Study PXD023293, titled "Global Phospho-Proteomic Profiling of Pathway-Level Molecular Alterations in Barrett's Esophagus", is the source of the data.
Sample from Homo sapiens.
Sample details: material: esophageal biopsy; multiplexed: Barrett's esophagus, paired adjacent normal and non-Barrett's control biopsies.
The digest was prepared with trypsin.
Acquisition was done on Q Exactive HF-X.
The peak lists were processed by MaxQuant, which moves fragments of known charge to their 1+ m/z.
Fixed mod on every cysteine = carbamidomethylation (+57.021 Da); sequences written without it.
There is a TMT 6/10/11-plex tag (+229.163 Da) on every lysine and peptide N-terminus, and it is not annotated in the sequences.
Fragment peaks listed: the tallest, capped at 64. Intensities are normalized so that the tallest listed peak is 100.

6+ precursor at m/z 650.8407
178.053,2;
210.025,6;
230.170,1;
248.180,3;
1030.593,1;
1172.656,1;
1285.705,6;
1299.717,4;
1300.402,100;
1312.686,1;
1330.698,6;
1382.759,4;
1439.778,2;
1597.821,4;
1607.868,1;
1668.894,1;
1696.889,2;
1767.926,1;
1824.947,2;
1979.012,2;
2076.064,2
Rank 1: GAP[Oxidation]GEKGEGGP[Oxidation]P[Oxidation]GVAGPP[Oxidation]GGSGPAGPP[Oxidation]GP[Oxidation]QGVKGER 0.35
Measured neutral mass: 3899.001 Da
What each peak is: 1172.656 [y9] | 1285.705 [y10] | 1382.759 [y11] | 1439.778 [y12] | 1607.868 [y14] | 1979.012 [y19] | 2076.064 [y20] | 1597.821 [b13] | 1696.889 [b14] | 1767.926 [b15] | 1824.947 [b16] | 1668.894 [a14] | 230.170 [cleaved tag]